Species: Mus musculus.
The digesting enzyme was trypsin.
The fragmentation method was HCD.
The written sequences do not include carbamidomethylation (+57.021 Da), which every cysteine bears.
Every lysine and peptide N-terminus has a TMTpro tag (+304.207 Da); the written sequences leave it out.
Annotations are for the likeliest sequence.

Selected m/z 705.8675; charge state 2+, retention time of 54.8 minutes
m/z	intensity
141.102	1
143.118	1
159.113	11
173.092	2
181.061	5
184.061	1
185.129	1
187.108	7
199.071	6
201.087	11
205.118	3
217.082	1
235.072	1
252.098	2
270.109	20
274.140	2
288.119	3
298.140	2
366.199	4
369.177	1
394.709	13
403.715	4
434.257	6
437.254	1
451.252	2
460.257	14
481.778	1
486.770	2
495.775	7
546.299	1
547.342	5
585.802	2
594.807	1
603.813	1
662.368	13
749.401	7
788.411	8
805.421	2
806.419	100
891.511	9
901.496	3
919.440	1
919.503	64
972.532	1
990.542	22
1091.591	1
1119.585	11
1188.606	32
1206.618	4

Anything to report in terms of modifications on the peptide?
Negative.

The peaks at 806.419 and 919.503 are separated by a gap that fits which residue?
A difference of 113.084 is observed; it matches leucine or isoleucine (L/I), residue mass 113.084.

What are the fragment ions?
205.12: y2 +VS | 434.26: b1 +E | 547.34: b2 +L | 662.37: b3 +D | 749.40: b4 +S | 806.42: b5 +G | 919.50: b6 +L | 990.54: b7 +A | 1119.59: b8 +E | 1206.62: b9 +S | 187.11: y2-H2O | 274.14: y3-H2O | 788.41: b5-H2O | 901.50: b6-H2O | 972.53: b7-H2O | 1188.61: b9-H2O | 891.51: a6 | 1091.59: a8 | 173.09: internal AE-CO | 185.13: internal LA | 199.07: internal ES-H2O | 201.09: internal AE | 217.08: internal ES | 270.11: internal AES-H2O | 288.12: internal AES

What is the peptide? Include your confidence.
  ELDSGLAESVS (99%)

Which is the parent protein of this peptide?
IST1 homolog (Ist1, Q9CX00), residues 91 to 101.

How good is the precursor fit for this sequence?
A theoretical m/z of 705.8678 puts the error at -0.4 ppm.

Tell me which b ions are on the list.
b1, b2, b3, b4, b5, b6, b7, b8 and b9.

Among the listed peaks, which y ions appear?
y2.